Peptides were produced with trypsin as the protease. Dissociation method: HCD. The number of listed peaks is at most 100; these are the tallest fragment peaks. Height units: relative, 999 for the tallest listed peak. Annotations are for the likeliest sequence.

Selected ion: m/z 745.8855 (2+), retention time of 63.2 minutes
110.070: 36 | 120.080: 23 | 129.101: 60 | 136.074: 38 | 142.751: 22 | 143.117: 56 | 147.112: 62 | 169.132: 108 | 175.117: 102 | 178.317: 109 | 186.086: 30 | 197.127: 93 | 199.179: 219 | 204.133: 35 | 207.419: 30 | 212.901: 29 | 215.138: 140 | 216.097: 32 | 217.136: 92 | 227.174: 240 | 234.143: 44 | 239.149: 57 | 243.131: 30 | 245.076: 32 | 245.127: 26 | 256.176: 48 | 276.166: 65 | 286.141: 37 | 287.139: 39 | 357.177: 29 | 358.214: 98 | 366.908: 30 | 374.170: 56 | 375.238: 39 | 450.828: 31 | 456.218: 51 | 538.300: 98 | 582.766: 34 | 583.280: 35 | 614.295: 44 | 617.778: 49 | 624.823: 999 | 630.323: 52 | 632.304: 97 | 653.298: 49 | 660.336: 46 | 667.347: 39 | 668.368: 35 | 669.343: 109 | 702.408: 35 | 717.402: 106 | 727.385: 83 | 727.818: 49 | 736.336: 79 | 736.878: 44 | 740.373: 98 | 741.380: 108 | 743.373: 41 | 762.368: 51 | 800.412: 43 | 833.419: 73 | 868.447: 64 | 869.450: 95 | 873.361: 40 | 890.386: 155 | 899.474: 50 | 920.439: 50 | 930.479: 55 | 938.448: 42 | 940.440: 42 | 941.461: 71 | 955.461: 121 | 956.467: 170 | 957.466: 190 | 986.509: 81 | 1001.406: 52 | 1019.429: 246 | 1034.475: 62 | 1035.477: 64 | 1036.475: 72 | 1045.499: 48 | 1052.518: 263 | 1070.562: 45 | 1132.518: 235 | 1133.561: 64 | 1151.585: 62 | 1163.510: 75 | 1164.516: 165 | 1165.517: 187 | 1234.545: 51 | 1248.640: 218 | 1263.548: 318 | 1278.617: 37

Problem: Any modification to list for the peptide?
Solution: Yes. To report: N-ethylmaleimide on C6.

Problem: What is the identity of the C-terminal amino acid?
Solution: Lysine (K)

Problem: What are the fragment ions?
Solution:
y1 +K 147.112
y2 +G 204.133
y4 +HD 456.218
y6 +LV 668.368
y9 +GC[+125.0477]V 1052.518
y10 +V 1151.585
y11 +P 1248.640
y11++ 624.823
b2 +EI 243.131
y1-H2O 129.101
y9-NH3 1035.477
y10-H2O 1133.561
a2 215.138
precursor-H2O++ 736.878
Imm-H 110.070
y9-NH3 13C 1036.475

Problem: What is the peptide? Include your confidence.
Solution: {"EIPVGC[+125.0477]VLVHDGK": "very high"}

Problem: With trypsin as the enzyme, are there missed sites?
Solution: None were missed.